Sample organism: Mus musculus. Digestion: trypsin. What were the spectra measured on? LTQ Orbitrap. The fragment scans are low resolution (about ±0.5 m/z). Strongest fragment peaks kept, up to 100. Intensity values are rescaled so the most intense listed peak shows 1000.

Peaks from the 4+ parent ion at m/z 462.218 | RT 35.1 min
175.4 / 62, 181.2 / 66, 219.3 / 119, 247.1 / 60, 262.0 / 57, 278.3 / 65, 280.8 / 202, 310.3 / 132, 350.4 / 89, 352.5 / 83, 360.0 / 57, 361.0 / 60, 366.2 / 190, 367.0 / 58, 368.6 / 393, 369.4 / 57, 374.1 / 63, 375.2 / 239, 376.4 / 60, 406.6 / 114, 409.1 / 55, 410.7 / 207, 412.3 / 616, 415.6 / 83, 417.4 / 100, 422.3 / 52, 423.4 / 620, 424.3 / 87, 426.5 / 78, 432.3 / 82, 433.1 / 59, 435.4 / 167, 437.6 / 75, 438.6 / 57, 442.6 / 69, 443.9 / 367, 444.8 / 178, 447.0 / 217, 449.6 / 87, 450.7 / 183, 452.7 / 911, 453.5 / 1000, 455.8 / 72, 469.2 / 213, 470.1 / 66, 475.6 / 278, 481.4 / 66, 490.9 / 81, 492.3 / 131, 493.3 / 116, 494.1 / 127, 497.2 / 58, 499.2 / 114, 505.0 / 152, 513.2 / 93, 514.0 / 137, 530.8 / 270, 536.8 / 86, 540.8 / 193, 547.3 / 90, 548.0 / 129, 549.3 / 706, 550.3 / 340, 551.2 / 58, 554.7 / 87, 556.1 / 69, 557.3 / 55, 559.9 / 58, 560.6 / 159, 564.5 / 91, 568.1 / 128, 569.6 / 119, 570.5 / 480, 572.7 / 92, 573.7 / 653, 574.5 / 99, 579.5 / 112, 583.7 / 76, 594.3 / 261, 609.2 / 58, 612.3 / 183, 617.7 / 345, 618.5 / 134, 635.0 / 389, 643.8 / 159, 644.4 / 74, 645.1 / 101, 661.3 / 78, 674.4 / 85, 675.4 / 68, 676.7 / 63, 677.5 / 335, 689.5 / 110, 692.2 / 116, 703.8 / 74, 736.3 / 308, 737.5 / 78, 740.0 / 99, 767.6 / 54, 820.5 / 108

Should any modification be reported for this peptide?
Yes, as follows: a heavy SILAC label on R14.

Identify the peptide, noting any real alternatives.
HTEMIHNYMEHLER(+6.02) [almost certain]

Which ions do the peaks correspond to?
181.2 (y1); 310.3 (y2); 423.4 (y3); 560.6 (y4); 689.5 (y5); 820.5 (y6); 492.3 (y7++); 549.3 (y8++); 617.7 (y9++); 412.3 (y9+++); 674.4 (y10++); 740.0 (y11++); 499.2 (b4); 612.3 (b5); 375.2 (b6++); 432.3 (b7++); 514.0 (b8++); 579.5 (b9++); 643.8 (b10++); 481.4 (b4-H2O); 635.0 (b10-H2O++); 570.5 (y13+++ or b9-H2O++); 424.3 (y3 13C)

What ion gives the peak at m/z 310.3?
m/z: 310.3 | Ion: y2 | Description: the last 2 residues (ER), charge 1+

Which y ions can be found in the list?
y1, y2, y3, y4, y5, y6, y7, y8, y9, y10 and y11.